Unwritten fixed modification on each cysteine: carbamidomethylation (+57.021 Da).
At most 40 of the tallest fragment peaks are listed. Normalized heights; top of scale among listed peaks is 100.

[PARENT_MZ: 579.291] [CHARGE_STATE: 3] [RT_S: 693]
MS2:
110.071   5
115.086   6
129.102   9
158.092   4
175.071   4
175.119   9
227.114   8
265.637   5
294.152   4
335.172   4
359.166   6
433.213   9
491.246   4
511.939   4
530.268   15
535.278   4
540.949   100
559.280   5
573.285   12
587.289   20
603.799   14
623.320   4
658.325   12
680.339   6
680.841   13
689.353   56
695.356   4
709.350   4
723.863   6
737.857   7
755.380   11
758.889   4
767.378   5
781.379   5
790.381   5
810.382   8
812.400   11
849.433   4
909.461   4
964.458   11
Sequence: DSRPGRTGPGPAGPGGGSR - 99%
PTMs: none
Calculated mass: 1734.8510 Da
Matched intensity: 85%
Bonds covered: 15 of 18
Residues the ladder does not order: P4-R6, T7-G8
Annotation: 158.092 y1-NH3; 175.071 a2; 175.119 y1; 265.637 y6 2+; 294.152 y7 2+; 335.172 b6 2+; 359.166 b3; 433.213 y5; 491.246 b10 2+; 511.939 y17 3+; 530.268 y6; 540.949 y18 3+; 573.285 precursor-H2O 3+; 587.289 y7; 603.799 b13 2+; 658.325 y8; 680.339 y16-H2O 2+; 680.841 b15 2+; 689.353 y16 2+; 709.350 b16 2+; 737.857 b17 2+; 755.380 y9; 758.889 y17-NH3 2+; 781.379 b18 2+; 810.382 b8-NH3; 812.400 y10; 909.461 y11; 964.458 b10-NH3

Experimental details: Fragmentation | HCD. The peptides are synthetic standards.